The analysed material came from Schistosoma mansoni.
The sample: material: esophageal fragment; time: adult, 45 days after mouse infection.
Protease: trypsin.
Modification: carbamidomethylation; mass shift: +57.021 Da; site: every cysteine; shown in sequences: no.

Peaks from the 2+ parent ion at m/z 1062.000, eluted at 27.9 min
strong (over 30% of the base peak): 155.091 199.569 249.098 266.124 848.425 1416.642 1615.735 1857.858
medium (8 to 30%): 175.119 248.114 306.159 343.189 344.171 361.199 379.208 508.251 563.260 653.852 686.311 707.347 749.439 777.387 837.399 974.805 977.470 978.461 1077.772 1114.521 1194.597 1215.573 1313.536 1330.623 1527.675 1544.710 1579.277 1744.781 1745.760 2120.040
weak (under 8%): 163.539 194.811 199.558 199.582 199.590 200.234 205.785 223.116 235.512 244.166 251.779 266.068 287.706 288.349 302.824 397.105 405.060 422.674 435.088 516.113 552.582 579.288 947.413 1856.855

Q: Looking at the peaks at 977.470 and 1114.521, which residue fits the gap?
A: Gap 137.051: histidine (H), residue mass 137.059.

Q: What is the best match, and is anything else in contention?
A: HQLEAQSNTHEATIQEMR (confident)

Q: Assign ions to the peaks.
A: y1 (175.119) | b2-18 (248.114) | b2-17 (249.098) | b2 (266.124) | y2 (306.159) | b3-18 (361.199) | b3 (379.208) | b4 (508.251) | y4 (563.260) | b5 (579.288) | b6 (707.347) | y6 (777.387) | y7 (848.425) | y8 (977.470) | y9 (1114.521) | y10 (1215.573) | y12 (1416.642) | y13-17 (1527.675) | y13 (1544.710) | y14 (1615.735) | y15 (1744.781) | y16 (1857.858)

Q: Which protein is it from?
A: Paramyosin (A0A3Q0KFC9), residues 1186 to 1203 (not unique: other genes encoding it, 1).

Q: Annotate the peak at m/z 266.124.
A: m/z 266.124 corresponds to b2, i.e. the first 2 residues (HQ), charge 1+.